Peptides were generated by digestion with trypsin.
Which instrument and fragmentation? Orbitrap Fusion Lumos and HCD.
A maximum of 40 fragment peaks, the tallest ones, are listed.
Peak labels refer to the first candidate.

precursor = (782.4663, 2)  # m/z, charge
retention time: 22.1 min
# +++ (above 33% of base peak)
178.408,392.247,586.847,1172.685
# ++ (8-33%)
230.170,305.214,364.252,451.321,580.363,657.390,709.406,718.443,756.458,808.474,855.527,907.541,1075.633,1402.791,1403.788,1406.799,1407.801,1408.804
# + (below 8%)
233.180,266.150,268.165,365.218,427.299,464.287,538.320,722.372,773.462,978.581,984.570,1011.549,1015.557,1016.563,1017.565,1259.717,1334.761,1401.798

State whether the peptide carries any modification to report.
Yes. What should be reported: a TMTpro tag on the N-terminus and a TMTpro tag on K9.

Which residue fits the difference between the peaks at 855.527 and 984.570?
Difference 129.043, in line with glutamate (E) (residue mass 129.043).

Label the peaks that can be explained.
451.321 y1; 580.363 y2; 709.406 y3; 808.474 y4; 907.541 y5; 978.581 y6; 1075.633 y7; 538.320 y7++; 1172.685 y8; 586.847 y8++; 392.247 b1; 657.390 b4; 756.458 b5; 855.527 b6; 984.570 b7; 364.252 a1; 773.462 p-H2O++; 266.150 PPA internal; 268.165 PAV internal; 365.218 PPAV internal; 464.287 PPAVV internal; 305.214 cleaved tag

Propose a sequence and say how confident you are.
(tmtpro)-SPPAVVEEK(tmtpro)
Estimated probability: 99%

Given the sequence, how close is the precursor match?
The theoretical m/z is 782.4655, which gives an error of +1.0 ppm.

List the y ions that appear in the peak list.
y1, y2, y3, y4, y5, y6, y7 and y8.

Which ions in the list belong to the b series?
b1, b4, b5, b6 and b7.

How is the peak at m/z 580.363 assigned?
Peak at m/z 580.363, assigned y2: the last 2 residues (EK), charge 1+.